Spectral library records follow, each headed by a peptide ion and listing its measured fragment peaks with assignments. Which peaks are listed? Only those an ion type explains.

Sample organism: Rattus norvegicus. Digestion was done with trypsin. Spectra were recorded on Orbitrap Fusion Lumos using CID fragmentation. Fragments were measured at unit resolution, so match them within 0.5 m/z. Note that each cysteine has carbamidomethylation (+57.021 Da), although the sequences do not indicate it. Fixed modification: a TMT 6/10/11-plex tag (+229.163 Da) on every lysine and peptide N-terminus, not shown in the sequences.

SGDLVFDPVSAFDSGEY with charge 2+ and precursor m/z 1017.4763
570.18 13.0 y5
602.26 25.7 b4
701.37 67.9 b5
702.35 22.4 b5 isotope
717.28 38.3 y6
718.26 20.5 y6 isotope
788.26 17.4 y7
848.49 81.6 b6
875.38 76.1 y8
876.35 50.5 y8 isotope
963.55 94.8 b7
1071.49 71.7 y10
1159.67 100.0 b9
1186.52 59.7 y11
1187.50 55.3 y11 isotope
1246.70 19.7 b10
1317.73 44.3 b11
1333.65 25.2 y12
1464.75 31.5 b12
Confidence: 0.99

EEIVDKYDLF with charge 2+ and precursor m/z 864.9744
359.21 2.3 b1
376.23 6.0 y3-H2O
488.26 6.5 b2
601.27 4.8 b3
700.39 4.7 b4
725.90 100.0 b8++
782.43 24.5 b9++
815.44 30.4 b5
855.91 10.6 p-H2O++
914.54 23.3 y5
1029.52 5.6 y6
1128.64 5.7 y7
1241.73 6.0 y8
1370.85 4.1 y9
Confidence: 0.99

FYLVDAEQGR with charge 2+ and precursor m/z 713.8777
349.22 5.5 a1
360.19 19.9 y3
377.24 14.1 b1
540.27 12.9 b2
560.30 100.0 y5
561.24 45.8 y5 isotope
653.27 17.5 b3
675.38 10.4 y6
676.19 5.0 y6 isotope
752.49 9.0 b4
774.40 7.8 y7
867.41 71.2 b5
887.47 9.3 y8
938.48 5.7 b6
1050.52 19.7 y9
1067.52 13.0 b7
1252.72 4.7 b9
Confidence: 0.99

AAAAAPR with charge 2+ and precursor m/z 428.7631
157.14 1.8 y1-H2O
158.10 6.8 y1-NH3
175.16 15.8 y1
255.13 36.9 y2-NH3
272.17 7.2 y2
301.19 15.2 b1
326.16 4.3 y3-NH3
343.12 3.0 y3
372.28 11.5 b2
414.26 7.9 y4
419.77 29.0 p-H2O++
443.24 11.4 b3
485.24 10.3 y5
514.30 33.3 b4
556.27 26.3 y6
585.34 100.0 b5
682.29 14.6 b6
Confidence: 0.99